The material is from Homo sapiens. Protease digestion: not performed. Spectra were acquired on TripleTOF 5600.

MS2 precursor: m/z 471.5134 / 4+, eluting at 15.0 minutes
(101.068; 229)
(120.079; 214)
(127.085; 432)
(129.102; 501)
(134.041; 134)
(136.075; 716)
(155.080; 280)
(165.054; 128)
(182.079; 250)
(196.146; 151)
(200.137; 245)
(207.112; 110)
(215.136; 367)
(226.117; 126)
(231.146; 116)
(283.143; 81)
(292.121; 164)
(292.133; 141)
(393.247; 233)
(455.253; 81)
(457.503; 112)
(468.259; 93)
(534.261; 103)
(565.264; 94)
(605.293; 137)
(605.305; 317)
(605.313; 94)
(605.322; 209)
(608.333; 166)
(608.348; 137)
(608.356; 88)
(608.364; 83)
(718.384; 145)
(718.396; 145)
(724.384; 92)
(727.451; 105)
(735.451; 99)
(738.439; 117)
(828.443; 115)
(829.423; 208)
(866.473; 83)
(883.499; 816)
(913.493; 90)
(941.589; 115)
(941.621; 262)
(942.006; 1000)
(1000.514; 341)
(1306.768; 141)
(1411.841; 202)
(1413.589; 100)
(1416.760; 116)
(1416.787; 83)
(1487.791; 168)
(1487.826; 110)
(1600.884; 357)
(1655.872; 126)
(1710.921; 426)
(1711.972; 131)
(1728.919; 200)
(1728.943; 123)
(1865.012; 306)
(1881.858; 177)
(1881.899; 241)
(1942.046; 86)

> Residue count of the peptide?
It contains 16 residues.

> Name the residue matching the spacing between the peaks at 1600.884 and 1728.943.
The separation is 128.059, consistent with glutamine (Q) at residue mass 128.059.

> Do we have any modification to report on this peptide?
No.

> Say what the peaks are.
182.079	y1
608.333	y5
883.499	y7
1416.760	y11
1487.791	y12
1600.884	y13
1728.943	y14
913.493	y15^2+
155.080	b2
283.143	b3
1000.514	b9
866.473	y7-NH3
1710.921	y14-H2O
127.085	a2
942.006	p^2+
534.261	internal YVRD
101.068	imm Q
120.079	imm F
136.075	imm Y

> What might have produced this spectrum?
GPQIAYVRDFKAKVQY
Confidence in the match: 0.99
Other contenders: nothing close

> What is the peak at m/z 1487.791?
That peak, m/z 1487.791, is y12: the last 12 residues (AYVRDFKAKVQY), charge 1+.